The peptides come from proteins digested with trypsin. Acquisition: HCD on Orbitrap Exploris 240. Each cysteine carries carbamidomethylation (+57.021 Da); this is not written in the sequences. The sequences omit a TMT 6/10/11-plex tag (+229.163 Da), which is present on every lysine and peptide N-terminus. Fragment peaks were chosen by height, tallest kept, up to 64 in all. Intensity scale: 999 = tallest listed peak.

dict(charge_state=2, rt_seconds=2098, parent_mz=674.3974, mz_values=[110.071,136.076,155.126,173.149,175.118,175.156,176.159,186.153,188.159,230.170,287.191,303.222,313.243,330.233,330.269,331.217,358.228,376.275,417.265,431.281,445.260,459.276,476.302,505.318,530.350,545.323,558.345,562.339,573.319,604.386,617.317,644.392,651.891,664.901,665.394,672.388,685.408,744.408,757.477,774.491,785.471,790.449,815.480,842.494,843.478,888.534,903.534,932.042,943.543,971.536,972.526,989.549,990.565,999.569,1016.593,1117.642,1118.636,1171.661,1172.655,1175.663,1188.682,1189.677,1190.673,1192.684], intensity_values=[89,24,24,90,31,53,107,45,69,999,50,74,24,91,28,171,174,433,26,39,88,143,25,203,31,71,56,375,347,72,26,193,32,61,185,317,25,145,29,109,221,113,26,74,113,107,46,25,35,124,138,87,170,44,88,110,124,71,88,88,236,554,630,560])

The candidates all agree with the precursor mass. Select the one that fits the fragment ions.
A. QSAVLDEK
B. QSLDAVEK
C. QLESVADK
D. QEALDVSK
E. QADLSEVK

Candidate B. Matches (b and y ions) = 8 for A, 12 for B, 5 for C, 4 for D and 6 for E.

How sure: near certain, 99%
Assignments: 230.170 = whole tag, 376.275 = y(1), 505.318 = y(2), 665.394 = precursor-H2O 2+, 358.228 = b(1), 990.565 = y(7), 744.408 = b(5), 972.526 = b(7), 843.478 = b(6), 790.449 = y(5), 330.233 = a(1), 445.260 = b(2), 604.386 = y(3), 558.345 = b(3), 903.534 = y(6), 530.350 = a(3), 417.265 = a(2), 815.480 = a(6)
Another precursor seems to contribute: TQNVLGEK (2+), giving 459.276 = b(2), 562.339 = y(3), 573.319 = b(3), 672.388 = b(4), 774.491 = y(5), 785.471 = b(5), 842.494 = b(6), 888.534 = y(6), 971.536 = b(7), 1016.593 = y(7)